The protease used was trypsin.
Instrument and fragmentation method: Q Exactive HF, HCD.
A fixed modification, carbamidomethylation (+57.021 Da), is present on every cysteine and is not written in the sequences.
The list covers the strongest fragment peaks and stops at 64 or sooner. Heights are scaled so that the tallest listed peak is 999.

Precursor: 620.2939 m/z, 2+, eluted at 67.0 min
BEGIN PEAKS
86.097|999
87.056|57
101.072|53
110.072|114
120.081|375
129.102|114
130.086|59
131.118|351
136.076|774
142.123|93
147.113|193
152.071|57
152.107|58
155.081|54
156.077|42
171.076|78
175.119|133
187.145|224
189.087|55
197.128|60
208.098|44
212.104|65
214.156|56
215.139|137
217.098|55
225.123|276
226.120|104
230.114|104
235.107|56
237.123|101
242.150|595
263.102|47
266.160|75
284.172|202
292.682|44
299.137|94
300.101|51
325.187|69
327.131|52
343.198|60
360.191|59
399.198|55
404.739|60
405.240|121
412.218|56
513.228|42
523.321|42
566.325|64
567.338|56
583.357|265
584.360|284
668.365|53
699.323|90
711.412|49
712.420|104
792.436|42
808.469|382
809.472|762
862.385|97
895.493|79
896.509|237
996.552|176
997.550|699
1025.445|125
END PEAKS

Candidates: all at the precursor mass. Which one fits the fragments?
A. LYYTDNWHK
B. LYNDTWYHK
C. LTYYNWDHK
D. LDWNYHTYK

Choice C (LTYYNWDHK). Ion types: b and y; matched: 3 for A, 2 for B, 8 for C and 1 for D.

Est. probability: 99%
Peak assignments:
* 86.097 = Imm-L/I
* 87.056 = Imm-N
* 110.072 = Imm-H
* 129.102 = y(1)-H2O
* 130.086 = y(1)-NH3
* 136.076 = Imm-Y
* 147.113 = y(1)
* 187.145 = a(2)
* 197.128 = b(2)-H2O
* 215.139 = b(2)
* 266.160 = y(2)-H2O
* 284.172 = y(2)
* 360.191 = b(3)-H2O
* 399.198 = y(3)
* 513.228 = y(7)²⁺
* 699.323 = y(5)
* 862.385 = y(6)
* 1025.445 = y(7)
Likely interfering peptide: IQTSPGAPPTLR (2+), giving y(1) 175.119, b(2) 242.150, b(3) 343.198, y(5) 583.357, y(7) 711.412, y(8) 808.469, y(10) 996.552